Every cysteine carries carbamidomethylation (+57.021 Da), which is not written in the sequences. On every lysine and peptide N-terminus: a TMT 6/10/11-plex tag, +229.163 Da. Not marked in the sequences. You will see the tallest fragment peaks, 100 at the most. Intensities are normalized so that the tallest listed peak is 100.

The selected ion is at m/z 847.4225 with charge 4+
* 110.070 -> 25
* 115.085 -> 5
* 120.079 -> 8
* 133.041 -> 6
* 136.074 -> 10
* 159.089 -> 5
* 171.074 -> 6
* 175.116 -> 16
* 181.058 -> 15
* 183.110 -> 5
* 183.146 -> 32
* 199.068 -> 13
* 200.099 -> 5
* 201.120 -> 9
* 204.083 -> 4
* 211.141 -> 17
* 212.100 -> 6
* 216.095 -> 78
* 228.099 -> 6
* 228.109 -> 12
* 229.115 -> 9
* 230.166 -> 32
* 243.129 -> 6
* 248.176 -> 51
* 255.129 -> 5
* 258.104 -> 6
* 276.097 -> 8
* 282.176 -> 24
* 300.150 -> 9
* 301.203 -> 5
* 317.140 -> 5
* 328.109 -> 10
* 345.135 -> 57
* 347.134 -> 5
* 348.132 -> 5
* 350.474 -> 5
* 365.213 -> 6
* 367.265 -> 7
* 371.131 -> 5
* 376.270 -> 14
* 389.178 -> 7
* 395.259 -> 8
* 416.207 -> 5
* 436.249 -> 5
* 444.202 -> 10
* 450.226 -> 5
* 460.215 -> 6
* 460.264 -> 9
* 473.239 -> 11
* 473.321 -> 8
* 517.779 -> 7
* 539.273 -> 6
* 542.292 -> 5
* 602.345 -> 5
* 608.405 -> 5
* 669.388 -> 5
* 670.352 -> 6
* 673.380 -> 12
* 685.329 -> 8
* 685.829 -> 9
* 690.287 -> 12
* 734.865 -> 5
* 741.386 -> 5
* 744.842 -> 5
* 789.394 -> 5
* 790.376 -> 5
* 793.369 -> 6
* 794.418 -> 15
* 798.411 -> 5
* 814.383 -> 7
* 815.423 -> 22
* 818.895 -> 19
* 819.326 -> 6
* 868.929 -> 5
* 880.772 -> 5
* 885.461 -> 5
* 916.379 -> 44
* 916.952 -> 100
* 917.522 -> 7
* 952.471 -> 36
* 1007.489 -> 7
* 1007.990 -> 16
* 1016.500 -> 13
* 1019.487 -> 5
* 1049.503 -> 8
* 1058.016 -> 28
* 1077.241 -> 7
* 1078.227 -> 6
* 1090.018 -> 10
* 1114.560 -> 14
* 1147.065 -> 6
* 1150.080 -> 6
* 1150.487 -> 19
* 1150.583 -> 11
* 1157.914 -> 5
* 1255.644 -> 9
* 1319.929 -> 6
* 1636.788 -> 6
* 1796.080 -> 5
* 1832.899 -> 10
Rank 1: SQEVLEGAPLALM[Oxidation]QAPVGLSPHPEGCPGSGR - 0.90
Precursor mass error: -10.4 ppm | Intensity explained: 15% | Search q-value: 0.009 | From protein: Ankyrin repeat domain-containing protein 63 (Ankrd63, A2ARS0) | Residues: 304-334 | Taxon: Mus musculus
Labelled peaks:
110.070  imm H
133.041  imm C(cam)
175.116  y1+
230.166  tag ion
317.140  y6++
473.239  y5+
690.287  y7+
744.842  y15-H2O++
793.369  y16-H2O++
819.326  y8+
916.379  y9+
1150.487  y11+

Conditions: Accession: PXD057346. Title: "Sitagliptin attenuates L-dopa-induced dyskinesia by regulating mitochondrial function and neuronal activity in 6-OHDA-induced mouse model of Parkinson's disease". This sample is of Mus musculus origin. The sample: run type: fraction series; material: striatum; mixed conditions: vehicle + L-dopa and sitagliptin + L-dopa; fraction: fraction 07. Digestion was done with trypsin. The spectra come from Orbitrap Exploris 240, and fragmentation was by HCD.